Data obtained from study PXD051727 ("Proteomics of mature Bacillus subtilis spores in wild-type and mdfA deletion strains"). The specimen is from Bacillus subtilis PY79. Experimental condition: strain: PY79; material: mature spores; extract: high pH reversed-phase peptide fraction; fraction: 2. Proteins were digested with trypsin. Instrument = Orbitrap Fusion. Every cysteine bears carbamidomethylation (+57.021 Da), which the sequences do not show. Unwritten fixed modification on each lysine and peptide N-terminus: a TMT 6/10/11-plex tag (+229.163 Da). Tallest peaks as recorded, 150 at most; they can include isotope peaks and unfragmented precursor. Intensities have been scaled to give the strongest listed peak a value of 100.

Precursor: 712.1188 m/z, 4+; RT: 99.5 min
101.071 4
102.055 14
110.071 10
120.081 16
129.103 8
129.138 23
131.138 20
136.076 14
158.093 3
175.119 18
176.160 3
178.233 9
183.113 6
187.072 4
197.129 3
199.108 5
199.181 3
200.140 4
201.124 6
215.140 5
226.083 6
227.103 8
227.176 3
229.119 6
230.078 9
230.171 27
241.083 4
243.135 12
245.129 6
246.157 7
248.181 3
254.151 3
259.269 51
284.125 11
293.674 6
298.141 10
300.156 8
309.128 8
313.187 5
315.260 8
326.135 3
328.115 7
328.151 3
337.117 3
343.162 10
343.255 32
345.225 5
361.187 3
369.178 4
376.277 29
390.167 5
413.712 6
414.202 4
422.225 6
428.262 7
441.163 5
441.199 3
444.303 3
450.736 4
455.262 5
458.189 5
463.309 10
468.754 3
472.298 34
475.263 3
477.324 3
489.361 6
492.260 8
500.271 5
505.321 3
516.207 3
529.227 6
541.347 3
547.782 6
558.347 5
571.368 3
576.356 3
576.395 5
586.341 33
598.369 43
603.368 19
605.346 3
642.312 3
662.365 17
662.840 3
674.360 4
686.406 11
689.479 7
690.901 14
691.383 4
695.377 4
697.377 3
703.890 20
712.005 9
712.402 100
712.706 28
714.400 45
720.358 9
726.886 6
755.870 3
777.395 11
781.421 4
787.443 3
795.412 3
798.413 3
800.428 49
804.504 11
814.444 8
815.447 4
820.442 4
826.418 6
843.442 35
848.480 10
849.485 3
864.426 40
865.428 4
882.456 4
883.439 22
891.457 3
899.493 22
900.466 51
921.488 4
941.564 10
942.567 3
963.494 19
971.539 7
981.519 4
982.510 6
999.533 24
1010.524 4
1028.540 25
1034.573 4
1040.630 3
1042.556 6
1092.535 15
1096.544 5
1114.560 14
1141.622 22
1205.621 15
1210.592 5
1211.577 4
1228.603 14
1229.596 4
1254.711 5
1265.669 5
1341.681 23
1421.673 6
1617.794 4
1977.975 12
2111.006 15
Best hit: IENQEGVDNIDAILEVSDGLM[Oxidation]VAR - firm, 99%
Modifications: oxidation on M21 | Formula: C117[13C]4H202N31[15N]O44S | Mass error: +2.9 ppm
Assigned peaks: 101.071 (imm(Q)), 102.055 (imm(E)), 129.138 (reporter), 131.138 (reporter), 158.093 (y(1)-NH3), 175.119 (y(1)), 187.072 (internal-EG), 199.181 (internal-IL-CO), 201.124 (internal-ID-CO), 215.140 (internal-LE-CO), 227.176 (internal-IL), 229.119 (internal-ID), 230.078 (internal-DN), 230.171 (cleaved tag), 243.135 (internal-LE), 246.157 (y(2)), 300.156 (internal-IDA), 315.260 (a(1)), 343.162 (internal-DNI), 343.255 (b(1)), 345.225 (y(3)), 414.202 (internal-QEGV), 428.262 (y(4)-CH4SO), 444.303 (a(2)), 458.189 (internal-DNID), 472.298 (b(2)), 492.260 (y(4)), 541.347 (y(5)-CH4SO), 558.347 (a(3)), 586.341 (b(3)), 598.369 (y(6)-CH4SO), 605.346 (y(5)), 662.365 (y(6)), 686.406 (a(4)), 695.377 (y(13)²⁺), 697.377 (b(4)-NH3), 714.400 (b(4)), 777.395 (y(7)), 800.428 (y(15)-H2O²⁺), 815.447 (a(5)), 826.418 (b(5)-NH3), 843.442 (b(5)), 864.426 (y(8)), 865.428 (y(8) M+1), 882.456 (b(6)-H2O), 883.439 (b(6)-NH3), 899.493 (y(9)-CH4SO), 900.466 (b(6)), 963.494 (y(9)), 971.539 (a(7)), 981.519 (b(7)-H2O), 982.510 (b(7)-NH3), 999.533 (b(7)), 1028.540 (y(10)-CH4SO), 1092.535 (y(10)), 1096.544 (b(8)-H2O), 1114.560 (b(8)), 1141.622 (y(11)-CH4SO), 1205.621 (y(11)), 1210.592 (b(9)-H2O), 1211.577 (b(9)-NH3), 1228.603 (b(9)), 1229.596 (b(9) M+1), 1254.711 (y(12)-CH4SO), 1341.681 (b(10))